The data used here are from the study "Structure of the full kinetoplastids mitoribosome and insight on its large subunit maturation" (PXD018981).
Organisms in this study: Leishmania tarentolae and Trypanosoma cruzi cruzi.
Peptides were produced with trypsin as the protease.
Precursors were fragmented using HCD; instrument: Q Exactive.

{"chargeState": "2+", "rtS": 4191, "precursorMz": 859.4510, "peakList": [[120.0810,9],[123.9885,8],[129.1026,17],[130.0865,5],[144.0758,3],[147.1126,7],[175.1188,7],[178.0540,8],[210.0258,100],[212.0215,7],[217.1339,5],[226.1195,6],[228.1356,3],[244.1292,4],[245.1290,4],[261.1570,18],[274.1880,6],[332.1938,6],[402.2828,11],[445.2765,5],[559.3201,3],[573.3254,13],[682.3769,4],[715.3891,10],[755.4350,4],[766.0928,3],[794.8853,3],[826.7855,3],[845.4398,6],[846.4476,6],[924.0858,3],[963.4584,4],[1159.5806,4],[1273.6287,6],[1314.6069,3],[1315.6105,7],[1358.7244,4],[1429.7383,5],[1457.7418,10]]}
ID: FSQEVDRTPVNLANK - fairly high
Modified residues: none | Monoisotopic mass: 1716.8795 Da | Precursor mass error: +4.6 ppm | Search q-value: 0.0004 | Protein match: Uncharacterized protein (LtaPh_1301300, A0A640KC34) | Position in protein: 180-194 | Species: Leishmania tarentolae | Stretches of unproven order: F1-T8, P9-V10
Peak annotations: Imm-F = 120.0810, y1-H2O = 129.1026, y1-NH3 = 130.0865, y1 = 147.1126, y2-NH3 = 244.1292, y2 = 261.1570, y3 = 332.1938, y4 = 445.2765, y5 = 559.3201, y7 = 755.4350, b8 = 963.4584, b10 = 1159.5806, b11 = 1273.6287, a13 = 1429.7383, b13 = 1457.7418